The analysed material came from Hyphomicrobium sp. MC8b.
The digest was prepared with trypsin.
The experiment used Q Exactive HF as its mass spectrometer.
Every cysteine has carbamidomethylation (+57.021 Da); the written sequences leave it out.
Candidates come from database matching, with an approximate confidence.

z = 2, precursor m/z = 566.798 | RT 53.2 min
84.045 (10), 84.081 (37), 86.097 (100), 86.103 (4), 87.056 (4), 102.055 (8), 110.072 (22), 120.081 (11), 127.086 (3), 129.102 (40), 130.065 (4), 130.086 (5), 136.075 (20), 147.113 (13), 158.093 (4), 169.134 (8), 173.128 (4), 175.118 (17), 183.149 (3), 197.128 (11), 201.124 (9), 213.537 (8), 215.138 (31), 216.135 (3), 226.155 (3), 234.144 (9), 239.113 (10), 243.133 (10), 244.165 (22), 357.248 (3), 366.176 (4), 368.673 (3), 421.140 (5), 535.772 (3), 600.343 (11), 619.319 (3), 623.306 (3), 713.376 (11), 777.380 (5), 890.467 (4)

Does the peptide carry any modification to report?
Yes, record oxidation on M6.

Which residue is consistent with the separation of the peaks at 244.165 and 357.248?
Gap of 113.083 observed, consistent with residue mass 113.084 for leucine or isoleucine (L/I).

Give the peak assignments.
147.113 = y1+ +K | 244.165 = y2+ +P | 357.248 = y3+ +L | 619.319 = y5+ +M[Oxidation]D | 777.380 = y7+ +SA | 890.467 = y8+ +L | 243.133 = b2+ +EL | 129.102 = y1-H2O+ | 130.086 = y1-NH3+ | 226.155 = y2-H2O+ | 713.376 = y7-CH4SO+ | 102.055 = a1+ | 215.138 = a2+ | 173.128 = LS-CO internal | 201.124 = LS internal | 421.140 = SAM[Oxidation]D internal | 84.045 = imm E-H2O | 84.081 = imm K-NH3 | 86.097 = imm L/I

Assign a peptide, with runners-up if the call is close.
ELLSAM[Oxidation]DLPK, probability 99%

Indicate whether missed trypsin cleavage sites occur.
It has none.

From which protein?
DNA-directed RNA polymerase subunit beta' (rpoC, N0BDJ5, Hyphomicrobium denitrificans), residues 188 to 197.